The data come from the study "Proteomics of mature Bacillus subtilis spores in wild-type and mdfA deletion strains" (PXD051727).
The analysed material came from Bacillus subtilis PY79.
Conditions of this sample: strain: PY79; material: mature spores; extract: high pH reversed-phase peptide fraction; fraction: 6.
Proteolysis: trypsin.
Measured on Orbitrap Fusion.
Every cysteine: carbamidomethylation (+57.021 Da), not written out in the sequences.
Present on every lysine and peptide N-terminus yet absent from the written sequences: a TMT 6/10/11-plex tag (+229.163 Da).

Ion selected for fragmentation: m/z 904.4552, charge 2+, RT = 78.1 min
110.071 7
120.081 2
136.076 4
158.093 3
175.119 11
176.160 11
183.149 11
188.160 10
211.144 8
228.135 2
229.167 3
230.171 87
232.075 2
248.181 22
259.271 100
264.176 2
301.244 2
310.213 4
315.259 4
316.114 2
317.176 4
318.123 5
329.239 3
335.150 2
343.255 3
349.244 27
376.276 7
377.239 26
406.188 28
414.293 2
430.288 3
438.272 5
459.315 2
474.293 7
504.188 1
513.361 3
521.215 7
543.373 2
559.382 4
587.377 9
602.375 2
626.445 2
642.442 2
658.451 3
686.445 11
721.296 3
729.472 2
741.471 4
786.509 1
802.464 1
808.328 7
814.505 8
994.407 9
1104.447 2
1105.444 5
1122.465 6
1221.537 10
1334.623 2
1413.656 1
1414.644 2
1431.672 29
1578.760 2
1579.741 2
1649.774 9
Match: FPIVQWSAEDACR
How sure: firm, 99%
Elemental formula: C78[13C]4H123N20[15N]O23S
Calculated mass: 1806.8926 Da
Mass error: +1.8 ppm
Share of listed intensity explained: 62%
Cleavages seen: 11 of 12
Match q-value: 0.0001
Protein match: 2-isopropylmalate synthase (leuA, P94565)
Location: 132-144
Stretches of unproven order: A8-E9
Fragment matches: 230.171 intact tag; 1431.672 y12; 406.188 y3; 349.244 a1; 377.239 b1; 183.149 internal PI-CO; 686.445 b4; 175.119 y1; 1221.537 y10; 587.377 b3; 994.407 y8; 211.144 internal PI; 814.505 b5; 808.328 y7; 521.215 y4; 474.293 b2; 1122.465 y9; 438.272 internal PIVQ; 318.123 y2-NH3; 1105.444 y9-NH3; 310.213 internal PIV; 559.382 a3; 721.296 y6; 658.451 a4; 158.093 y1-NH3; 1334.623 y11; 335.150 y2; 120.081 F immonium; 228.135 internal VQ; 1104.447 y9-H2O; 316.114 internal AED; 1414.644 y12-NH3; 232.075 internal AC; 1413.656 y12-H2O; 786.509 a5; 504.188 y4-NH3